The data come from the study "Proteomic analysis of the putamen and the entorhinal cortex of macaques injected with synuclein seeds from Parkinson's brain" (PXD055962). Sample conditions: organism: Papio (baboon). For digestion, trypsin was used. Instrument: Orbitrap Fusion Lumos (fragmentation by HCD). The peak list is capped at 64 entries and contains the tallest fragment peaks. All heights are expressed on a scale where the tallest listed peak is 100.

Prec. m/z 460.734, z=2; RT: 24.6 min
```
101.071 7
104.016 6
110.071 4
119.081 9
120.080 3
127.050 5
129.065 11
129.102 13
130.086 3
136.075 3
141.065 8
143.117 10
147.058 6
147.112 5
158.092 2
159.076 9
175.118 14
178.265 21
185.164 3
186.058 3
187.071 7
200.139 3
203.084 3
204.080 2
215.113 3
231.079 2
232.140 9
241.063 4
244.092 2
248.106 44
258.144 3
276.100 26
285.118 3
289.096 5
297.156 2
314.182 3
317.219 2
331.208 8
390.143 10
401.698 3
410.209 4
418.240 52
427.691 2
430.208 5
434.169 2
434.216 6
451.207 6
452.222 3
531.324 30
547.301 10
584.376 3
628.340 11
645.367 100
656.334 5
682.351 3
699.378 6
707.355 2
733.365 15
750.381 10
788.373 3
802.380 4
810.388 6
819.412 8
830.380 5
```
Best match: TC[Propionamide]NISVGR [highly likely, 90%]
Modified residues: propionamide on C2
Formula: C36H65N13O13S
Calculated mass: 919.4546 Da
Precursor neutral mass: 919.453 Da
Order taken from the database: none
Annotated peaks: y1-17 158.092, y1 175.118, y2-17 215.113, y2 232.140, a2 248.106, b2 276.100, internal C[Propionamide]N 289.096, y3-17 314.182, y3 331.208, b3 390.143, y7-17^2 401.698, y7^2 410.209, y4 418.240, p-17^2 452.222, y5 531.324, y6-17 628.340, y6 645.367, y7-17 802.380, y7 819.412